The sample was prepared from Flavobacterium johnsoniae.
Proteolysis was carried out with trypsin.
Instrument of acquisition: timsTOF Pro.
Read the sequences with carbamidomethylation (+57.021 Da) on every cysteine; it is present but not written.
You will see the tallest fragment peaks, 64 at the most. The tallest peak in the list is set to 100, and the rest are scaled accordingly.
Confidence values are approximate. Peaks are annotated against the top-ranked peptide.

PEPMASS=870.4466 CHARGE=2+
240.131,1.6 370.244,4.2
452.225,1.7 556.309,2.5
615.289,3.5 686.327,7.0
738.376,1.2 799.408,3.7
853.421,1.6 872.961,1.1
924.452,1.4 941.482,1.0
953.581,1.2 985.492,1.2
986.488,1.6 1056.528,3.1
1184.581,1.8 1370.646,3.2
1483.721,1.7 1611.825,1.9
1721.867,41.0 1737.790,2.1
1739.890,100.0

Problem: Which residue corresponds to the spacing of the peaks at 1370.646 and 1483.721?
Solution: Here the gap is 113.075, a match for leucine or isoleucine (L/I) with its residue mass of 113.084.

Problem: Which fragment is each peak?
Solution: 240.131 = b2-NH3, 370.244 = b3, 452.225 = y3, 556.309 = b5, 615.289 = y4, 686.327 = y5, 738.376 = b7-NH3, 799.408 = y6, 924.452 = b8-NH3, 941.482 = b8, 985.492 = y7, 1056.528 = y8, 1184.581 = y9, 1370.646 = y11, 1483.721 = y12, 1611.825 = y13, 1739.890 = precursor

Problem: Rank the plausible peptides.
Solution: QKIGEQAWIAYYNR
Confidence: high

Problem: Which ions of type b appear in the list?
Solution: b3, b5 and b8.